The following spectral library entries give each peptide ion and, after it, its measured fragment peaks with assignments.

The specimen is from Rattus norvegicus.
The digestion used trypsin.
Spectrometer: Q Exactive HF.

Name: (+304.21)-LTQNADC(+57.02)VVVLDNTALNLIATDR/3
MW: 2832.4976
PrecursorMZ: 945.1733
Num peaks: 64
110.071 6
120.081 17
136.076 8
159.092 7
175.119 21 y1
227.103 9
230.170 7
305.215 9 whole tag
314.135 6
323.225 7
383.155 7
391.194 7 y3
418.299 22 b1
433.274 8
451.321 28
462.231 21 y4
502.295 6
519.347 15 b2
520.306 23
522.358 7
575.316 13 y5
618.408 7
619.411 47 a3
629.396 7 b3-H2O
647.406 28 b3
688.438 15
706.447 23
716.427 100
761.449 43 b4
777.480 11
801.366 7
802.443 18 y7
805.475 25
832.486 51 b5
904.543 16
915.529 24 y8
930.485 7 b6-NH3
942.525 8
947.513 51 b6
964.540 7
965.560 7
986.565 25 y9
999.509 8
1016.534 62
1079.551 7 a7
1087.614 14 y10
1098.581 9
1107.544 42 b7
1115.601 21
1133.654 12
1163.625 7
1184.634 7 y11-NH3
1201.656 29 y11
1206.612 32 b8
1299.656 12 y12-NH3
1305.682 28 b9
1316.681 40 y12
1404.751 15 b10
1412.748 10 y13-NH3
1429.767 36 y13
1440.739 7
1511.814 7 y14-NH3
1528.836 22 y14
1627.903 10 y15
Match confidence: 99%

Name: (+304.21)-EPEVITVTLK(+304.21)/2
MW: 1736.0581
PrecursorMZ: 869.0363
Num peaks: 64
110.071 3
120.081 1
136.076 1
226.119 2
227.103 4 internal PE
230.170 10
232.177 2
233.180 3
248.194 1
305.215 7 whole tag
323.225 3
326.171 7 internal PEV
388.288 2
406.262 11 a1
433.255 2
434.257 61 b1
439.255 3 internal PEVI
451.320 25 y1
522.293 4
540.303 2 internal PEVIT
564.404 14 y2
621.361 3
632.357 2 a3
639.372 2 internal PEVITV
660.353 14 b3
665.452 26 y3
676.380 1
677.489 2
722.409 2
731.426 4 a4
740.418 2
759.421 21 b4
760.524 1
764.521 11 y4
844.511 2 a5
847.023 1
865.568 23 y5
872.505 19 b5
955.543 6 b6-H2O
973.553 12 b6
978.652 14 y6
1044.629 1 a7
1054.611 9 b7-H2O
1072.622 10 b7
1077.721 5 y7
1129.643 2
1143.681 4
1148.699 4
1155.660 5 b8-H2O
1173.670 7 b8
1257.697 4
1268.744 4 b9-H2O
1285.808 2 y9-H2O
1286.750 2 b9
1303.817 34 y9
1432.860 3
1504.892 2
1507.904 3
1557.915 3
1562.934 4
1575.929 26
1580.945 49
1719.056 5
1737.066 100 p
Match confidence: 99%

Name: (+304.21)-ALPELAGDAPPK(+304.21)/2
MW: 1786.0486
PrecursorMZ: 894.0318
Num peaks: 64
110.071 9
120.081 2
136.076 3
138.055 3
204.087 2
227.103 3 internal PE
230.170 10
232.177 2
233.180 4
305.214 10 whole tag
323.226 4
340.187 4 internal LPE
348.257 8 a1
375.249 2
376.252 48 b1
388.288 3
411.224 2 internal PELA
414.761 2
416.263 2
438.173 3
451.320 25 y1
461.341 8 a2
484.290 2
485.289 3
487.299 3
488.334 2
489.336 62 b2
490.306 4
548.373 22 y2
583.272 5 internal PELAGD
627.415 3 y3-H2O
644.424 3
645.426 100 y3
654.309 3
687.436 3 a4
715.431 19 b4
716.464 37 y4
738.305 3
751.362 2
781.311 5
800.520 3 a5
828.515 17 b5
831.490 4 y5
888.511 14 y6
899.552 14 b6
934.553 2
956.575 3 b7
959.549 11 y7
1070.599 33
1072.621 6
1114.644 3 a9
1138.590 2
1142.638 28 b9
1239.691 2 b10
1280.718 2 y10-H2O
1298.729 26 y10
1379.569 2
1411.811 4 y11
1557.896 2
1625.920 13
1630.936 28
1769.046 3
1787.055 58 p
2000.912 3
Match confidence: 99%

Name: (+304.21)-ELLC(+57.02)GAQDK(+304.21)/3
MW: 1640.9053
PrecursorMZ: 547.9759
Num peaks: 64
110.071 7
116.016 5
120.081 4
181.061 5
183.113 7
190.065 3 internal C(+57.02)G-CO
194.648 5
199.071 4
200.103 6 internal AQ
218.059 15 internal C(+57.02)G
226.164 4 y1²⁺
227.066 8
230.170 12
233.180 5
240.134 3
244.093 5 internal QD
289.097 17 internal C(+57.02)GA
296.197 4
305.215 19 whole tag
323.225 3
330.716 8
388.288 13
406.262 5 a1
433.254 4
434.257 70 b1
450.317 4
451.320 76 y1
461.304 3
491.315 4
519.346 14 a2
529.331 9 b2-H2O
546.337 7
564.339 3
565.345 3
566.347 93 y2
622.356 5
632.431 14 a3
642.414 5 b3-H2O
646.408 3
659.423 5
660.425 100 b3
676.395 27 y3-H2O
677.379 39 y3-NH3
693.401 3
694.406 38 y3
729.447 36
736.373 4
748.415 3 y4-NH3
765.443 7 y4
786.469 14
792.461 12 a4
805.438 7 y5-NH3
820.456 20 b4
822.464 15 y5
851.401 4
877.477 43 b5
920.520 7 a6
937.447 5
948.516 15 b6
982.494 3 y6
1150.547 3
1484.837 6
1640.956 3
2034.020 7
Match confidence: 99%

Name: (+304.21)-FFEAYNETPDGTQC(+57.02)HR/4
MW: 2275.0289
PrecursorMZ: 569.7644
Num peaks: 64
110.071 8 imm H
120.081 97 imm F
155.082 3
173.092 3
175.119 11 y1
183.076 2
185.092 4 internal PD-CO
213.087 7 internal PD
216.098 3 internal NE-CO
220.645 10
226.082 3 internal NE-H2O
244.093 7 internal NE
249.123 4 internal FE-CO
267.149 44
270.109 2 internal PDG
277.119 8 internal FE
295.144 15
305.215 3 whole tag
312.178 5 y2
323.225 6
345.139 3 internal NET
348.156 3 internal FEA
424.187 5
439.280 2
440.283 38
451.320 3
472.209 9 y3
496.273 4
511.320 2
539.315 13
582.321 11
583.241 4 y4-NH3
600.267 10 y4
650.347 6
653.358 3
668.358 10
685.385 2
694.336 3
701.316 5 y5
711.364 6
740.327 2 y6-H2O
741.310 3 y6-NH3
758.336 41 y6
764.390 2
765.373 2
777.374 2
782.402 7
796.303 2
812.411 2
815.426 3
855.351 3 y7-H2O
856.338 3 y7-NH3
873.363 28 y7
883.344 2
883.448 2
911.444 3
952.405 12 y8-H2O
953.392 5 y8-NH3
970.416 100 y8
1027.437 4
1053.453 3 y9-H2O
1071.464 17 y9
1137.687 2
1182.495 2 y10-H2O
Match confidence: 99%